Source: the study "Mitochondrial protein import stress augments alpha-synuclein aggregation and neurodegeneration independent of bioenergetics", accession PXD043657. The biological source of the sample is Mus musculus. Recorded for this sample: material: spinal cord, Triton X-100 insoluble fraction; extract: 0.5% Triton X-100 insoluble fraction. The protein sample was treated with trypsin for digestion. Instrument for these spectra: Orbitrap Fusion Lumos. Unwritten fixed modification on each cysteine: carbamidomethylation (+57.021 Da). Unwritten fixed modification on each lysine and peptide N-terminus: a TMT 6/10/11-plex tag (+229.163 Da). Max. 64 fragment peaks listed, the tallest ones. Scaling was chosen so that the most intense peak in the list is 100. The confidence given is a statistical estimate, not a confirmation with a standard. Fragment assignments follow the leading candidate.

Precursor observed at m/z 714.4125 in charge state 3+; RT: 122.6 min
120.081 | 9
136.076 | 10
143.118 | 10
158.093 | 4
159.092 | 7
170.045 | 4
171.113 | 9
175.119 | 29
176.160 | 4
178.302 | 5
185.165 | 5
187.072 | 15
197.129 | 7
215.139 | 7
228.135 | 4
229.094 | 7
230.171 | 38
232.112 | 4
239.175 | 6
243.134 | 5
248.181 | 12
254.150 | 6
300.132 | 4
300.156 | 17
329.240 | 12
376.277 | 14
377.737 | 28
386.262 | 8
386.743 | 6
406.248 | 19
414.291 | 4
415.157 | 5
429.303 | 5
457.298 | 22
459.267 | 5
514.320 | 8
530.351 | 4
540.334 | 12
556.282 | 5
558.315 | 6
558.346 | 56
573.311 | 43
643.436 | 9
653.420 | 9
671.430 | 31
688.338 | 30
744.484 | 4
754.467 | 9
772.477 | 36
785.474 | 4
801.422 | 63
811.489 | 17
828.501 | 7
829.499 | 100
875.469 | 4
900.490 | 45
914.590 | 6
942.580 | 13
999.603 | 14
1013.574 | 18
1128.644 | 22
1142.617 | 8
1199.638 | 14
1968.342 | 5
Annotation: 143.118 (int. GI-CO), 158.093 (y1-NH3), 171.113 (int. GI), 175.119 (y1), 187.072 (int. GE), 197.129 (int. TL-H2O), 215.139 (int. TL), 228.135 (int. GIG), 229.094 (int. NN), 230.171 (intact tag), 243.134 (int. EL), 300.132 (int. NNA), 300.156 (int. IGE), 329.240 (b1), 386.262 (b2), 415.157 (int. DNNA), 429.303 (a3), 457.298 (b3), 459.267 (y4), 530.351 (a4), 540.334 (b4-H2O), 556.282 (y5-NH3), 558.346 (b4), 573.311 (y5), 643.436 (a5), 653.420 (b5-H2O), 671.430 (b5), 688.338 (y6), 744.484 (a6), 754.467 (b6-H2O), 772.477 (b6), 801.422 (y7), 811.489 (b7-H2O), 829.499 (b7), 900.490 (y8), 914.590 (a8), 942.580 (b8), 999.603 (b9), 1013.574 (y9), 1128.644 (b10), 1142.617 (y10), 1199.638 (y11)
Rank 1: VGATLTGIGELVLDNNAVR - 99%
Chemical formula: C90[13C]4H162N25[15N]O30 | Calculated mass: 2140.2055 Da | Mass error: +4.8 ppm | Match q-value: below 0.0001 | Protein: Mitochondrial ubiquitin ligase activator of NFKB 1 (Mul1, Q8VCM5) | Precursor neutral mass: 2140.216 Da | Order taken from the database: N16-V18